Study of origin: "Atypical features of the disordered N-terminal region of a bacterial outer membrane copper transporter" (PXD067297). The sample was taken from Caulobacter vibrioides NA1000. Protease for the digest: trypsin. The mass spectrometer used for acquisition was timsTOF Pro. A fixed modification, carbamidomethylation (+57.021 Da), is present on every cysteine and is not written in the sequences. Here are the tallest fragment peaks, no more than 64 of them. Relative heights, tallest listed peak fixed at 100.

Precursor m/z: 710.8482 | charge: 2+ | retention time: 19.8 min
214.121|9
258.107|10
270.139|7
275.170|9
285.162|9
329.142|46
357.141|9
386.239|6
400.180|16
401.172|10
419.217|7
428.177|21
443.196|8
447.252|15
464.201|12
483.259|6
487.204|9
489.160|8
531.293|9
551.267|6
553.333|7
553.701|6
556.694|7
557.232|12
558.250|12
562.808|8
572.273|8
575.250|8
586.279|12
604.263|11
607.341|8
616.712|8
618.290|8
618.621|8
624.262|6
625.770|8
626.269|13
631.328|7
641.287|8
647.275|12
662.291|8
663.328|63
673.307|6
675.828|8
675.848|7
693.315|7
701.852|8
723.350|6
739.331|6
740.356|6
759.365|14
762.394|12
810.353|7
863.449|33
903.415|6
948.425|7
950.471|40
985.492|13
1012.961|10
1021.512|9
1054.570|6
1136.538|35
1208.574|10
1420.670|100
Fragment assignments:
y5	447.252
y7 +TD	663.328
y8 +V	762.394
y9 +T	863.449
y10 +S	950.471
y11 +A	1021.512
y12 +D	1136.538
b3 +AAA	214.121
b5 +AD	400.180
b7 +AS	558.250
b8-H2O	641.287
b9-H2O	740.356
internal AAD	258.107
internal AAAD	329.142
Best candidate: AAAADASTVTDAASAK
Confidence: secure
Modified residues: none | Calculated monoisotopic mass: 1419.6842 Da | Precursor error: -1.6 ppm | Matched intensity: 37% | Bond coverage: 8 of 15 | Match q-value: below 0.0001 | Protein match: Lipoprotein (CCNA_03938, A0A0H3IXN5) | Position in protein: 39-54 | Protein's organism: Caulobacter vibrioides | Neutral mass: 1419.682 Da